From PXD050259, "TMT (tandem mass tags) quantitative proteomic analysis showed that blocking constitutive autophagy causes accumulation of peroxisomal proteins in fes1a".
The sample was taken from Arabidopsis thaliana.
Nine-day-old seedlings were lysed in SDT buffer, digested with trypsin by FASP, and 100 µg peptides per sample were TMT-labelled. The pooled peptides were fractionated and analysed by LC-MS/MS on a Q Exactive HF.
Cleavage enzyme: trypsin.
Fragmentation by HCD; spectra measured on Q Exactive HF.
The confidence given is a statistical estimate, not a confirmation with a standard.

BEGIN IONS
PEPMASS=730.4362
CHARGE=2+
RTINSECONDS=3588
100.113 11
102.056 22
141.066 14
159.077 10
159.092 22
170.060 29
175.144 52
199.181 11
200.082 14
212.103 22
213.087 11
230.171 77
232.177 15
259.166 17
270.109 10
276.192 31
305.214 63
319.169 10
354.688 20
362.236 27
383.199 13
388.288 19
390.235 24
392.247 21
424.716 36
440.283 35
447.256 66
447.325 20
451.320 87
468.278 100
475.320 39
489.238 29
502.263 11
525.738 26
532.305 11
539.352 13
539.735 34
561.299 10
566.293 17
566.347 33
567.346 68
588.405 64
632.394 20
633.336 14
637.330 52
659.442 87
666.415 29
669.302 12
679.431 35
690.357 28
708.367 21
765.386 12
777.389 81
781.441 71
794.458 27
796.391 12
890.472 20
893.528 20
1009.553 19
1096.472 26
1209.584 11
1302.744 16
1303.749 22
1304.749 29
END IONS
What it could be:
1. (tmtpro)-YVVDIDK(tmtpro) [medium, 80%]
2. (tmtpro)-YVVDLDK(tmtpro) [very low, 20%]
The sequence fits with Ile and with Leu.
What each peak is under the best match: 468.28: b1; 451.32: y1; 781.44: b4; 567.35: b2; 305.21: cleaved tag; 440.28: a1; 679.43: y3; 566.35: y2; 666.42: b3; 794.46: y4; 893.53: y5; 1009.55: b6; 539.35: a2